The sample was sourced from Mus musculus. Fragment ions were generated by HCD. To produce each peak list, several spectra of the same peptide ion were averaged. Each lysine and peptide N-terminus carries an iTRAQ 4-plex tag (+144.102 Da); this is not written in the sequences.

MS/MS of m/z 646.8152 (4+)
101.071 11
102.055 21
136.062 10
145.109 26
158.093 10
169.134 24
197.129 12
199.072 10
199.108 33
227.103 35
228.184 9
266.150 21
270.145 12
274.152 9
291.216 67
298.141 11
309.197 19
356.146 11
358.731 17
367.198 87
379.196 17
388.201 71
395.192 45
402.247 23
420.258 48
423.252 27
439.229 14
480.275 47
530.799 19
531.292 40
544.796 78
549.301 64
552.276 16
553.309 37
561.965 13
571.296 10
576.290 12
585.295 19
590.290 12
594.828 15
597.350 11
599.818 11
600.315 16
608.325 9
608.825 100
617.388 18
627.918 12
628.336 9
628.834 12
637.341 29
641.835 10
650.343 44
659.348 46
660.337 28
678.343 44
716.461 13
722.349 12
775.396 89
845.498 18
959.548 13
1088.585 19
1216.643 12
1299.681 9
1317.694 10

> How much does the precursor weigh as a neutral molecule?
2583.232 Da, i.e. (m/z − 1.00728) × 4.

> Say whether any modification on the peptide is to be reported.
Yes. To report: phosphorylation on S12.

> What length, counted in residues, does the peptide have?
18 residues in total.

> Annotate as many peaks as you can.
y(1) at 291.216 | y(2) at 420.258 | y(3) at 549.301 | y(4) at 678.343 | y(5) at 775.396 | y(5)++ at 388.201 | b(3) at 617.388 | b(3)++ at 309.197 | b(4) at 716.461 | b(4)++ at 358.731 | b(5) at 845.498 | b(5)++ at 423.252 | b(6) at 959.548 | b(6)++ at 480.275 | b(7) at 1088.585 | b(7)++ at 544.796 | b(8) at 1216.643 | b(8)++ at 608.825 | b(9) at 1317.694 | b(9)++ at 659.348 | y(2)-H2O at 402.247 | y(3)-H2O at 531.292 | y(3)-H2O++ at 266.150 | y(4)-H2O at 660.337 | y(5)-H2O++ at 379.196 | y(9)-H3PO4++ at 585.295 | b(8)-H2O++ at 599.818 | b(8)-NH3++ at 600.315 | b(9)-H2O at 1299.681 | b(9)-H2O++ at 650.343 | internal PV-CO at 169.134 | internal PV at 197.129 | internal TP at 199.108 | internal EP at 227.103 | internal EPE at 356.146 | immonium Q at 101.071 | immonium E at 102.055 | cleaved tag at 145.109

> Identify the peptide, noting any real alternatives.
1. AKEVENEQTPVS[Phospho]EPEEEK (90%)
2. AKEVENEQT[Phospho]PVSEPEEEK (5%)

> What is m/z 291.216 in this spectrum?
m/z 291.216 is due to y(1), that is, the last residue (K), charge 1+.

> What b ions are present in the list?
b3, b4, b5, b6, b7, b8 and b9.

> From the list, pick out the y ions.
y1, y2, y3, y4 and y5.